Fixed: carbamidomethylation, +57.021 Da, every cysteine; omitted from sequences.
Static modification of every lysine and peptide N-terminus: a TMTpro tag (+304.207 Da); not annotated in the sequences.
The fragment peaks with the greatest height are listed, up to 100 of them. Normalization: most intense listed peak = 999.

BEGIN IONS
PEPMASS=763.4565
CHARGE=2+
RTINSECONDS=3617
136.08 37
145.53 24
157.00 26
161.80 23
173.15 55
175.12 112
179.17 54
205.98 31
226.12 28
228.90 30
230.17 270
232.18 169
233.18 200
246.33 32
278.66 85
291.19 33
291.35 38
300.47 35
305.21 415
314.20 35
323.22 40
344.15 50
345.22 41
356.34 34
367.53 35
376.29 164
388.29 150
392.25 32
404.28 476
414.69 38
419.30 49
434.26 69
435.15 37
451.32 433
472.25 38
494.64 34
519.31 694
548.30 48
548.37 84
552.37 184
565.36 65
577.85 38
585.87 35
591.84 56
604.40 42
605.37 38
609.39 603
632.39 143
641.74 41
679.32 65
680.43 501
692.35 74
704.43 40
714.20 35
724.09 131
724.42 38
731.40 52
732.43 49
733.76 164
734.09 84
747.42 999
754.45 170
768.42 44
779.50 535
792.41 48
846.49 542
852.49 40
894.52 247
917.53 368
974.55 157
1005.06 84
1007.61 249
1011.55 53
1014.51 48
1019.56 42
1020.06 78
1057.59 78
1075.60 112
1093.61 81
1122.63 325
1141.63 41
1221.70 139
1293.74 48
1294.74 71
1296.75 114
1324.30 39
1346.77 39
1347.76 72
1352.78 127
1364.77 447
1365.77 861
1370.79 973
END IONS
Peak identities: y1 (451.32), y2 (552.37), y3 (609.39), y4 (680.43), y5 (779.50), y6 (894.52), y7 (1007.61), y8 (1122.63), b1 (404.28), b2 (519.31), b3 (632.39), b4 (747.42), b5 (846.49), b6 (917.53), b7 (974.55), b8 (1075.60), b8-H2O (1057.59), a1 (376.29), a3 (604.40), p-H2O++ (754.45), internal-DLD (344.15), whole tag (305.21)
What it could be:
1. VDLDVAGTK: very high
Modifications: only the fixed ones
Chemical formula: C55[13C]14H118N12[15N]4O21
Share of listed intensity explained: 53%
Cleavages seen: 8 of 8
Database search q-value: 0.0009
Precursor neutral mass: 1524.898 Da
Stretches of unproven order: none

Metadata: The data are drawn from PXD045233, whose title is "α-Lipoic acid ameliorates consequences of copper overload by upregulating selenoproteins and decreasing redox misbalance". The sample under study is from Mus musculus. Digestion enzyme: trypsin. Fragmentation technique: HCD.